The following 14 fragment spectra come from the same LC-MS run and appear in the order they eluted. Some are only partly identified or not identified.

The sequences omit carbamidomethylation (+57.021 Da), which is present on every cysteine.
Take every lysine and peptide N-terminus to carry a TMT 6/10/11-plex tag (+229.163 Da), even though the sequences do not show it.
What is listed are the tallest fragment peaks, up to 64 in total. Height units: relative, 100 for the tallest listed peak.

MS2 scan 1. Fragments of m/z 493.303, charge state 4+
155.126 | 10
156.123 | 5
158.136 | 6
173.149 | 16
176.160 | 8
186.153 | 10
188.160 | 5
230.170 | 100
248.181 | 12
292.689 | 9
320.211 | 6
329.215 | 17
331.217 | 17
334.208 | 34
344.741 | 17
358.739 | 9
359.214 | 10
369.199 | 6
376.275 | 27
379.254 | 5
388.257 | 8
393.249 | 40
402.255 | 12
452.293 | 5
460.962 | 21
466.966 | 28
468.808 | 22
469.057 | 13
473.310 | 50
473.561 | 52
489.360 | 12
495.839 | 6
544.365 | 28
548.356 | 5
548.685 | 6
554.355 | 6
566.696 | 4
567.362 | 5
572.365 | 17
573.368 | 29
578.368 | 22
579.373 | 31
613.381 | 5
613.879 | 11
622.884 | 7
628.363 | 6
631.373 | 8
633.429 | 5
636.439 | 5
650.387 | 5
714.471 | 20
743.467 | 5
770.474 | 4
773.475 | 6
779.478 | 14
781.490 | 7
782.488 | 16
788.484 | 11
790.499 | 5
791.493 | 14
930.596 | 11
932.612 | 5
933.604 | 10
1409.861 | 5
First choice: EKS[Phospho]PSLGKK
ID confidence: high, 98%
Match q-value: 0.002
Residues the ladder does not order: S5-K8
Fragment ions:
intact tag	230.170
a1	331.217
b2++	358.739
b1	359.214
y1	376.275
b3-H3PO4++	393.249
parent-H3PO4++++	468.808
parent-H3PO4++++ isotope	469.057
y5++	495.839
y6++	544.365

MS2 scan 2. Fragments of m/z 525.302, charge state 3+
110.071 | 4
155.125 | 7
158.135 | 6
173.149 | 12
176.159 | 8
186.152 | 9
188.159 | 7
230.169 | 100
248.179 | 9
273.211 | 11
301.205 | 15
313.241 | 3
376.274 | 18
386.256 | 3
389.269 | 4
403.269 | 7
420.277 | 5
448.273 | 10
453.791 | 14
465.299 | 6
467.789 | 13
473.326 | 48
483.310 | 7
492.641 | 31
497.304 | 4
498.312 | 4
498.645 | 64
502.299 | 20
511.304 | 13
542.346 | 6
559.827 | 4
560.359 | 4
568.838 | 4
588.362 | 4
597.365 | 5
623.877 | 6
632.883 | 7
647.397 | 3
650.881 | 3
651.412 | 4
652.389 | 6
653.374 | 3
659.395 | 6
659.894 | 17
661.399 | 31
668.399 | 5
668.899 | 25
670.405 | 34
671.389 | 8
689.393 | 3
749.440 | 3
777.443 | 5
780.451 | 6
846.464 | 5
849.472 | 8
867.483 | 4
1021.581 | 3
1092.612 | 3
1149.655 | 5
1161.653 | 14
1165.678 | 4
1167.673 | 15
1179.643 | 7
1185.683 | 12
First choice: AFKES[Phospho]PK
ID confidence: high, 99%
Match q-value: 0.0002
Residues the ladder does not order: none
Fragment ions:
intact tag	230.169
a1	273.211
b1	301.205
y1	376.274
b3++	403.269
a2	420.277
b2	448.273
b4++	467.789
y2	473.326
parent-H3PO4+++	492.641
b5-H3PO4++	502.299
y3-H3PO4	542.346
y6-H3PO4++	588.362
y4-H3PO4	671.389

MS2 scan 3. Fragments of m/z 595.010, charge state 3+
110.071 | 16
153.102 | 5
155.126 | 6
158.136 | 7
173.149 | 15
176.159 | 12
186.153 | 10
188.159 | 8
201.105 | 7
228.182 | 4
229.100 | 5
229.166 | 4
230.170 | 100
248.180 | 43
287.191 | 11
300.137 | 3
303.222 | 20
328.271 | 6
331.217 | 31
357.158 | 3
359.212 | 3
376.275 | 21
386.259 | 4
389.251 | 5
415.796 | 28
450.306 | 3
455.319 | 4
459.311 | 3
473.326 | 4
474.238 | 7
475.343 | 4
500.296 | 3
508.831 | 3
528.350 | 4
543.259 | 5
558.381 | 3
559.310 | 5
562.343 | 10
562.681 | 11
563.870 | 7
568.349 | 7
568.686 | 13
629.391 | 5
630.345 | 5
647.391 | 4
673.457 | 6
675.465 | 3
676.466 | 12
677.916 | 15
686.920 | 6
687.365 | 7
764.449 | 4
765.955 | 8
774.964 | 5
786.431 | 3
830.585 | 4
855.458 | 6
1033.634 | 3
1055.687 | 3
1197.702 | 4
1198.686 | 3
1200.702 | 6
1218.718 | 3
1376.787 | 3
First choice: TPMAGVS[Phospho]PKK
ID confidence: high, 99%
Residues the ladder does not order: P2-M3, P8-K9
Fragment ions:
intact tag	230.170
internal PMA	300.137
a1	303.222
b1	331.217
internal PMAG	357.158
y1	376.275
y3++	415.796
y4-H3PO4++	450.306
y6-H3PO4++	528.350
b3	559.310
y7-H3PO4++	563.870
y8-H3PO4++	629.391
b4	630.345
y9-H3PO4++	677.916
b5	687.365
b6	786.431
y3	830.585
b7-H3PO4	855.458
y6-H3PO4	1055.687

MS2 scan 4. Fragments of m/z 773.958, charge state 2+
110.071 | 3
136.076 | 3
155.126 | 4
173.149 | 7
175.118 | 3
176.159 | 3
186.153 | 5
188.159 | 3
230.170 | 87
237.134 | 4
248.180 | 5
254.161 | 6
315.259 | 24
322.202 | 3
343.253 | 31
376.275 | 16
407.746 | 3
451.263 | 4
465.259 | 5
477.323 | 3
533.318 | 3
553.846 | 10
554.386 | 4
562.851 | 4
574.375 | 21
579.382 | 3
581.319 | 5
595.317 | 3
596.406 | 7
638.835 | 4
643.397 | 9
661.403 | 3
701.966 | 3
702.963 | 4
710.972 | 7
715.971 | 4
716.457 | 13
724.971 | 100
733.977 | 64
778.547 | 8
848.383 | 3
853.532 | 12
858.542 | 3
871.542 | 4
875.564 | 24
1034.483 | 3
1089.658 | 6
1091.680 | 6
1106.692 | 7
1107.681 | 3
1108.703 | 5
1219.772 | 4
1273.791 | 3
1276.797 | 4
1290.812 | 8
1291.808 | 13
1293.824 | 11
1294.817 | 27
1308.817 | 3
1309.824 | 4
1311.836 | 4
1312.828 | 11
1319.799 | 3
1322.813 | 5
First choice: IPRPLS[Phospho]PTK
ID confidence: medium, 65%
Close rivals: LPRPLS[Phospho]PTK (very low, 30%)
Mass alone cannot separate the I and L versions.
Fragment ions under the best match:
intact tag	230.170
a1	315.259
y4-H3PO4++	322.202
b1	343.253
y1	376.275
y2	477.323
y8-H3PO4++	553.846
y3	574.375
b3-NH3	579.382
b3	596.406
y4-H3PO4	643.397
parent-H3PO4++	724.971
y6-H3PO4	853.532
b6-H3PO4	875.564
y8-H3PO4	1106.692

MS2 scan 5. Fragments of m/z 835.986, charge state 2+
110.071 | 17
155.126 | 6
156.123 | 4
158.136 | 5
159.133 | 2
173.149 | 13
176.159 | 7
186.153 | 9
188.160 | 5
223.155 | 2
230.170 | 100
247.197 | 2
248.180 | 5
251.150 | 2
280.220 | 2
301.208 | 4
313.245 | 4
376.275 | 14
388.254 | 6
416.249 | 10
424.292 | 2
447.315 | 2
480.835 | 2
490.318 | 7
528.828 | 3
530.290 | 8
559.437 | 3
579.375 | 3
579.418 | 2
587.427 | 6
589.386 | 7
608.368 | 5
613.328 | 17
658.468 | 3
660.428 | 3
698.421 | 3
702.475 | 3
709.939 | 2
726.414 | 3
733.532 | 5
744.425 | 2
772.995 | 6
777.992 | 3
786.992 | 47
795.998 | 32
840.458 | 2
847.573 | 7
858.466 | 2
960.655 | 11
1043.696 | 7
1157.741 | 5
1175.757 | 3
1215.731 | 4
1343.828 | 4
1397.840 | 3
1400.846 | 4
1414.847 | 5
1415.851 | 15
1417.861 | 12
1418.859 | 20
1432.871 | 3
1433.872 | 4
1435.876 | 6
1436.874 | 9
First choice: WNT[Phospho]LNKK
ID confidence: high, 99%
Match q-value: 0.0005
Residues the ladder does not order: none
Fragment ions:
intact tag	230.170
y1	376.275
a1	388.254
b1	416.249
y4++	480.835
b2	530.290
y6-H3PO4++	579.375
b3-H3PO4	613.328
b4-H3PO4	726.414
y2	733.532
parent-H3PO4++	786.992
b5-H3PO4	840.458
y3	847.573
y4	960.655
y5-H3PO4	1043.696
y6-H3PO4	1157.741

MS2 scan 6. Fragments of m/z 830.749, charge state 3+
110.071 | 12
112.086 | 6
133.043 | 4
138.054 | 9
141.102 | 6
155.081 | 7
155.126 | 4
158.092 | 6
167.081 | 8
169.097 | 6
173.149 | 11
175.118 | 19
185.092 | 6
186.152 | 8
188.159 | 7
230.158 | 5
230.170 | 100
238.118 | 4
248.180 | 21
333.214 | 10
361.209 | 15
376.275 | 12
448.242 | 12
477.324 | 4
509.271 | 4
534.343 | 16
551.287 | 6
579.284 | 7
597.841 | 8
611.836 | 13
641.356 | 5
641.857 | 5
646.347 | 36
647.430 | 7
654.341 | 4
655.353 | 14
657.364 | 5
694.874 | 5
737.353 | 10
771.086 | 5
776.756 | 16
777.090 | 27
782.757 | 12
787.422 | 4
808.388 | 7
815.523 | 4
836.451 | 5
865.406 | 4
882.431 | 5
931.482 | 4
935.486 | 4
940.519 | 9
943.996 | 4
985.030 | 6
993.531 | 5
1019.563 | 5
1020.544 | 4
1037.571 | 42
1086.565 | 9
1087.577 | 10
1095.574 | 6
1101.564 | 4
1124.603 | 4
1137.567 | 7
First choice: MSMTGAGKS[Phospho]PPSVQSLAM[Oxidation]R
ID confidence: high, 99%
Residues the ladder does not order: T4-G5, P10-M18
Fragment ions:
Imm-R-NH3	112.086
y1-NH3	158.092
y1	175.118
intact tag	230.170
a1	333.214
b1	361.209
b2	448.242
internal PPSVQ	509.271
y10++	551.287
b3	579.284
b8++	611.836
b9-H3PO4++	646.347
y6-CH4SO	657.364
b10-H3PO4++	694.874
b5	737.353
b6	808.388
b13-H3PO4++	836.451
b7	865.406
y9-CH4SO	940.519
b15-H3PO4++	943.996
y10-CH4SO	1037.571
y10	1101.564

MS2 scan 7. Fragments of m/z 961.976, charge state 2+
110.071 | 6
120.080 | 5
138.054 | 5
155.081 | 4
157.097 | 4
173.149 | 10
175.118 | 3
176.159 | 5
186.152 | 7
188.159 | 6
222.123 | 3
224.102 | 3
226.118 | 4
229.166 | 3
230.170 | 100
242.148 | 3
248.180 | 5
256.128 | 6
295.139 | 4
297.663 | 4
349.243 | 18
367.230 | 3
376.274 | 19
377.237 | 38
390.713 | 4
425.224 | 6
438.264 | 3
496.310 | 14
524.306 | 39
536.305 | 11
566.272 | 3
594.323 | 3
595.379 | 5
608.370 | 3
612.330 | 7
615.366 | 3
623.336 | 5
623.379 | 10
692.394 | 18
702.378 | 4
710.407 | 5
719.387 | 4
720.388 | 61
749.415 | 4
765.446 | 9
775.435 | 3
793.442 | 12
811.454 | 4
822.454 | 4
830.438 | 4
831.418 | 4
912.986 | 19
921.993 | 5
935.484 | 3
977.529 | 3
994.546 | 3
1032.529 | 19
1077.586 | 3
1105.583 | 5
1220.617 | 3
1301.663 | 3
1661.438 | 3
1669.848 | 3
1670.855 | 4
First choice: FFVST[Phospho]PSQPSCK
ID confidence: fairly high, 95%
Residues the ladder does not order: S7-Q8
Fragment ions:
Imm-F	120.080
internal QP	226.118
intact tag	230.170
a1	349.243
y1	376.274
b1	377.237
a2	496.310
b2	524.306
y2	536.305
a3	595.379
y3	623.336
b3	623.379
b4-H2O	692.394
y4-H2O	702.378
b4	710.407
y4	720.388
b5-H3PO4	793.442
y5-H2O	830.438
y5-NH3	831.418
parent-H3PO4++	912.986
y6	935.484
b7-H3PO4	977.529
y7	1032.529
b8-H3PO4	1105.583
y10-H3PO4	1301.663

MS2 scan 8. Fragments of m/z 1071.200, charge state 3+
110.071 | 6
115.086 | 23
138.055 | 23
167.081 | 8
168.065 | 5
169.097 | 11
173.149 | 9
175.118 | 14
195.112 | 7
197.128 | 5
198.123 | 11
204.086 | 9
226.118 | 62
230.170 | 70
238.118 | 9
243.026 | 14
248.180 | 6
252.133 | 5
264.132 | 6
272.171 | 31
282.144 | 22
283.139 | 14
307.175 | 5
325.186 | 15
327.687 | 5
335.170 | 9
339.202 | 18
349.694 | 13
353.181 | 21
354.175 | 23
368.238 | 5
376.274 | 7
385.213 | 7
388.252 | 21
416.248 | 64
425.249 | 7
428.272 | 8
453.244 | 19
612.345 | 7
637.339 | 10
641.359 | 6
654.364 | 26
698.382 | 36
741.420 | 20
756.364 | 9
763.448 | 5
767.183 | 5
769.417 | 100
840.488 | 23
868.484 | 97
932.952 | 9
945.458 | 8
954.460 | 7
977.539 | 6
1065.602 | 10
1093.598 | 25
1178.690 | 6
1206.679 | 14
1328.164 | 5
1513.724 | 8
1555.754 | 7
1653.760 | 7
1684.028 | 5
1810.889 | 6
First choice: WPQGAVPQLPPSAPATSEMTTT[Phospho]PERPR
ID confidence: low, 55%
Close rivals: WPQGAVPQLPPSAPATSEMTT[Phospho]TPERPR (very low, 10%); WPQGAVPQLPPSAPATSEMT[Phospho]TTPERPR (very low, 10%); WPQGAVPQLPPSAPATS[Phospho]EMTTTPERPR (very low, 10%)
Localization is not certain.
Fragment ions under the best match:
internal AP	169.097
y1	175.118
internal PP	195.112
internal VP	197.128
internal PQ-CO	198.123
internal PQ	226.118
intact tag	230.170
internal PPS-H2O	264.132
y2	272.171
internal PPS	282.144
internal PQG	283.139
internal VPQ	325.186
y5++	327.687
internal PQL	339.202
internal PPSA	353.181
internal PQGA	354.175
a1	388.252
b1	416.248
y3	428.272
internal PQGAV	453.244
y5-NH3	637.339
b3	641.359
y5	654.364
b4	698.382
a5	741.420
b5	769.417
a6	840.488
b6	868.484
y18-H3PO4++	954.460
a8	1065.602
b8	1093.598
a9	1178.690
b9	1206.679
y14-H3PO4	1555.754

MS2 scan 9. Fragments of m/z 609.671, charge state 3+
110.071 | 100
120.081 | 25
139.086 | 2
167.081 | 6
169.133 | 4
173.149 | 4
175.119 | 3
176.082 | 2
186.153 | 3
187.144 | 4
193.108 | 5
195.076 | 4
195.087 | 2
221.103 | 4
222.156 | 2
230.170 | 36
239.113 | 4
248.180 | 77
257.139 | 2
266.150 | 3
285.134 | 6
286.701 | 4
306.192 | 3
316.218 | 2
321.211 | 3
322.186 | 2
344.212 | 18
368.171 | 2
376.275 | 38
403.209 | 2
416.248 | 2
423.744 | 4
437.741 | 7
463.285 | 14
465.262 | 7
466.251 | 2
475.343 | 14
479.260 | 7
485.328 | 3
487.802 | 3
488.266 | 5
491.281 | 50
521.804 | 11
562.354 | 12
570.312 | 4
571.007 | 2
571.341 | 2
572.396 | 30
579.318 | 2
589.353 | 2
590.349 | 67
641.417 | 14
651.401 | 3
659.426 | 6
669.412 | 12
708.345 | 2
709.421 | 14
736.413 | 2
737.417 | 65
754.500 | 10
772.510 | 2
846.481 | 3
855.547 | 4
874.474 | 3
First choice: NFVFHT[Phospho]LSPVK
ID confidence: low, 60%
Close rivals: NFVFHTLS[Phospho]PVK (low, 40%)
Localization is not certain.
Fragment ions under the best match:
Imm-H	110.071
Imm-F	120.081
intact tag	230.170
internal FH-CO	257.139
internal FH	285.134
y3++	286.701
a1	316.218
y4-H2O++	321.211
b1	344.212
y1	376.275
b5++	437.741
a2	463.285
y2	475.343
b6-H3PO4++	479.260
b2	491.281
a3	562.354
y3	572.396
b8-H3PO4++	579.318
b3	590.349
y4-H2O	641.417
y4	659.426
a4	709.421
b4	737.417
y5-H2O	754.500
y5	772.510
a5	846.481
y6-H3PO4	855.547
b5	874.474

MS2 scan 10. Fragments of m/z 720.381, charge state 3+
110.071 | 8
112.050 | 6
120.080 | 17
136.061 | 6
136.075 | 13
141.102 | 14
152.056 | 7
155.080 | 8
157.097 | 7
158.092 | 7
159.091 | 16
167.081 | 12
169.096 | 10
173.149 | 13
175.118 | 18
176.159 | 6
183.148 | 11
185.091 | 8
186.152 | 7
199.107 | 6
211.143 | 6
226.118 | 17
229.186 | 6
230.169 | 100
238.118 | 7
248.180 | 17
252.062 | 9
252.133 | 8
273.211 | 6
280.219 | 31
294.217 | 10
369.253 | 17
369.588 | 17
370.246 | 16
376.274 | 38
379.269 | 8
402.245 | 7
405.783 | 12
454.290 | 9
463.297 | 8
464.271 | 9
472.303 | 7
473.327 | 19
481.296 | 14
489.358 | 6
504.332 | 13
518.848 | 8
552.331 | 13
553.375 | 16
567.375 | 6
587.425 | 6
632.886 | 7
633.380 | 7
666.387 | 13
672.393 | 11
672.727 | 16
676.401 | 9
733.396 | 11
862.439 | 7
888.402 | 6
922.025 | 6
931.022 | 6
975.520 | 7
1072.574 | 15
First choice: KM[Oxidation]S[Phospho]VSPLESWLTAR
ID confidence: low, 55%
Close rivals: KM[Oxidation]SVS[Phospho]PLESWLTAR (very low, 35%)
Localization is not certain.
Fragment ions under the best match:
y1-NH3	158.092
Imm-W	159.091
y1	175.118
intact tag	230.169
b1++	294.217
b3-H3PO4++	402.245
b1	587.425
y6	733.396
y7	862.439
y8	975.520
y9	1072.574

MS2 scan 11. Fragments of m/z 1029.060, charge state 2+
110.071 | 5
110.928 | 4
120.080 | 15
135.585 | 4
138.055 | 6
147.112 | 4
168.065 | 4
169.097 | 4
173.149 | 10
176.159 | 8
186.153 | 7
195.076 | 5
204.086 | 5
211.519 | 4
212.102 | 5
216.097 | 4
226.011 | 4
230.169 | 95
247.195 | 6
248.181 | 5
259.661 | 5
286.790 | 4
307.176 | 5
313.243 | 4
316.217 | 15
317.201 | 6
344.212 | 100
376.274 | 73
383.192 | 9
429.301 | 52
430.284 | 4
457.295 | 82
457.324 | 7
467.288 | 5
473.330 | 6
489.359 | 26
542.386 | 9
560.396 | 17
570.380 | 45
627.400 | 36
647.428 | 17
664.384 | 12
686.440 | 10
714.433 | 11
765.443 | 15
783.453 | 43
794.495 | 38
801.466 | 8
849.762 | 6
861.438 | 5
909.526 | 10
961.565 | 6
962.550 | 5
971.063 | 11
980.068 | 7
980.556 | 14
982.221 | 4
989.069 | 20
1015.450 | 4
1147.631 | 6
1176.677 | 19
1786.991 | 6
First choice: NIIGSS[Phospho]PVADFSAIK
ID confidence: high, 98%
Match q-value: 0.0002
Residues the ladder does not order: P7-V8
Fragment ions:
Imm-F	120.080
intact tag	230.169
a1	316.217
b1	344.212
y1	376.274
internal PVAD	383.192
a2	429.301
b2	457.295
y2	489.359
a3	542.386
y3	560.396
b3	570.380
b4	627.400
y4	647.428
a5	686.440
b5	714.433
b6-H3PO4	783.453
y5	794.495
y6	909.526
y7-H2O	962.550
parent-H3PO4++	980.068
y7	980.556
y9	1176.677

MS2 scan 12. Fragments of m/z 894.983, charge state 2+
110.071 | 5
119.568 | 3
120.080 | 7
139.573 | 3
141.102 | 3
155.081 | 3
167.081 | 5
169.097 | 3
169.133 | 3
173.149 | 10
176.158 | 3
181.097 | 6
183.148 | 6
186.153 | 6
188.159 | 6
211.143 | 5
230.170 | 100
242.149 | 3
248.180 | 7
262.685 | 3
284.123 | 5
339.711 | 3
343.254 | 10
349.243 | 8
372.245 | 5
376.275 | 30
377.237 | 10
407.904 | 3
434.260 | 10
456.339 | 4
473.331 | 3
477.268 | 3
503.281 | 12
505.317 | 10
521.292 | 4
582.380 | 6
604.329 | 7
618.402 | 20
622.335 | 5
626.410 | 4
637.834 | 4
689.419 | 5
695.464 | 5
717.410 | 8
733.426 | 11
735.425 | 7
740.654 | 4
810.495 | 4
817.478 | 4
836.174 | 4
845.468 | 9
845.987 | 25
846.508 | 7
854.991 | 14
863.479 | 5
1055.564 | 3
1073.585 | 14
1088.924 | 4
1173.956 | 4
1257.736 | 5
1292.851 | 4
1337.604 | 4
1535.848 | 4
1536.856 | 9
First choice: FGST[Phospho]LQLDLEK
ID confidence: fairly high, 90%
Close rivals: FGS[Phospho]TLQLDLEK (very low, 10%)
Localization is not certain.
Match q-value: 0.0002
Residues the ladder does not order: T4-Q6
Fragment ions under the best match:
Imm-F	120.080
intact tag	230.170
a1	349.243
y1	376.275
b1	377.237
b2	434.260
b3-H2O	503.281
y2	505.317
b3	521.292
b4-H3PO4	604.329
y3	618.402
b5-H3PO4	717.410
y4	733.426
b6-H3PO4	845.468
parent-H3PO4++	845.987
y5	846.508
b8-H3PO4	1073.585

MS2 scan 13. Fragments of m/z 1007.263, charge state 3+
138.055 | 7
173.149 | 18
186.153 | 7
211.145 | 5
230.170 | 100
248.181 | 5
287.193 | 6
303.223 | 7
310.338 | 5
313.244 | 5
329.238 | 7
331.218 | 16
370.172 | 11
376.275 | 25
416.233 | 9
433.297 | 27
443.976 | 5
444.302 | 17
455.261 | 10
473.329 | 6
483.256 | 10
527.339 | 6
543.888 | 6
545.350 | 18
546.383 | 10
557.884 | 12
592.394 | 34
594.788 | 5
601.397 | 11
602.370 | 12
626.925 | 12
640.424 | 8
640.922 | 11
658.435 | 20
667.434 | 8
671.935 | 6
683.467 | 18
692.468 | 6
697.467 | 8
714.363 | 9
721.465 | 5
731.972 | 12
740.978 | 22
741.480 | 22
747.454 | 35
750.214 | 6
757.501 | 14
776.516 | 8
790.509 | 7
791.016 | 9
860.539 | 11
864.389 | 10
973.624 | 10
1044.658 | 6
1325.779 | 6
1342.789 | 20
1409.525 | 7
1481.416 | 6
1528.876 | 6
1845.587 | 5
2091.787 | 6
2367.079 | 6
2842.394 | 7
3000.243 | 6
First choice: TITLVKS[Phospho]PISVPGGSALISNLGK
ID confidence: high, 99%
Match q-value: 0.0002
Residues the ladder does not order: S7-I9, S10-V11, P12-S15, S19-N20
Fragment ions:
internal PI	211.145
intact tag	230.170
a1	303.223
b1	331.218
internal PGGSA	370.172
y1	376.275
y2	433.297
b2	444.302
internal PGGSAL	483.256
b3-H2O	527.339
b3	545.350
y3	546.383
b6++	557.884
b7-H3PO4++	592.394
b4-H2O	640.424
b8-H3PO4++	640.922
b4	658.435
b9-H3PO4++	697.467
b10-H3PO4++	740.978
b10-H3PO4++ isotope	741.480
y5	747.454
b5	757.501
b11-H3PO4++	790.509
b11-H3PO4++ isotope	791.016
y6	860.539
y7	973.624
y8	1044.658
y12	1342.789
y14	1528.876

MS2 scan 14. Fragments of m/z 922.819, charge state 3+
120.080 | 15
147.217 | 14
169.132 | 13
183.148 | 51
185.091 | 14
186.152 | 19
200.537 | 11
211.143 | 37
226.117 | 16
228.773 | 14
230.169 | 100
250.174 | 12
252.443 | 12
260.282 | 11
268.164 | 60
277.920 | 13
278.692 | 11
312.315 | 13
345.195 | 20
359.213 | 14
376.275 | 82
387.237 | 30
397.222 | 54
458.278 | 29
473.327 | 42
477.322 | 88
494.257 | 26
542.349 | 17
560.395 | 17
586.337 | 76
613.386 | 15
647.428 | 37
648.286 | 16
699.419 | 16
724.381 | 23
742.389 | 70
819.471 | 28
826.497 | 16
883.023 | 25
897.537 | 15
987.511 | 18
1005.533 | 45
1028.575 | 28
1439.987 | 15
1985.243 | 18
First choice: DLQSS[Phospho]PPSLPLGFLGEGDAVTK
ID confidence: medium, 70%
Close rivals: DLQS[Phospho]SPPSLPLGFLGEGDAVTK (very low, 15%)
Localization is not certain.
Fragment ions under the best match:
Imm-F	120.080
intact tag	230.169
internal PLG	268.164
b1	345.195
y1	376.275
b2	458.278
y2	477.322
y8-H2O++	494.257
b3	586.337
y4	647.428
b5-H3PO4	742.389
y6	819.471
y8-H2O	987.511
y8	1005.533

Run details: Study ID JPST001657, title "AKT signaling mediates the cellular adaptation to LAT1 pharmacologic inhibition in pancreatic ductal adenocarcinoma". Derived from Homo sapiens. Proteolysis: trypsin. The instrument in this experiment was Q Exactive.